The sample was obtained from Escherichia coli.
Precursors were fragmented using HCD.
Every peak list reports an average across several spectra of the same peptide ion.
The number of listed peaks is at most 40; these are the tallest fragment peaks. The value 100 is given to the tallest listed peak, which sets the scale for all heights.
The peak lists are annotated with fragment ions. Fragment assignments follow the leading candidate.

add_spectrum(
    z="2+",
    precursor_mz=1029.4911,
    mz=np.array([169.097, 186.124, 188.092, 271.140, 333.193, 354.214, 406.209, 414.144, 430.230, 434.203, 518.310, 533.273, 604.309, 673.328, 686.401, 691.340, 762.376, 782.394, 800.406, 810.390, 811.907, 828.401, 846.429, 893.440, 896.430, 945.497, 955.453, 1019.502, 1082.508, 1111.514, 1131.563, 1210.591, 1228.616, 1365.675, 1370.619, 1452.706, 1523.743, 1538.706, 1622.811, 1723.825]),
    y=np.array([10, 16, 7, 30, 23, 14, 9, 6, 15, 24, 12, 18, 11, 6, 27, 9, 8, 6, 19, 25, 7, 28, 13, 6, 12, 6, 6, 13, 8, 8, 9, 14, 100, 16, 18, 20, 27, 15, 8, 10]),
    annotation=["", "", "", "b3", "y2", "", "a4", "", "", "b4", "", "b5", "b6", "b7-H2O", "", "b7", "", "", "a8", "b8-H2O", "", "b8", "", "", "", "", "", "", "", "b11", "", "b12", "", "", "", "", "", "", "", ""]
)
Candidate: AAQYVASHPGEVC[Carboxymethyl]PAK[Carboxymethyl]WK
Estimated probability: 0.99
Could also be: -
Chemical formula: C92H136N24O28S; Monoisotopic mass: 2056.9677 Da; Intensity explained: 35%; Cleavages seen: 9 of 17; From protein: Alkyl hydroperoxide reductase C (ahpC, P0AE08); Location: 154-171; Order taken from the database: A1-Q3, P9-E11, C13-K16, W17-K18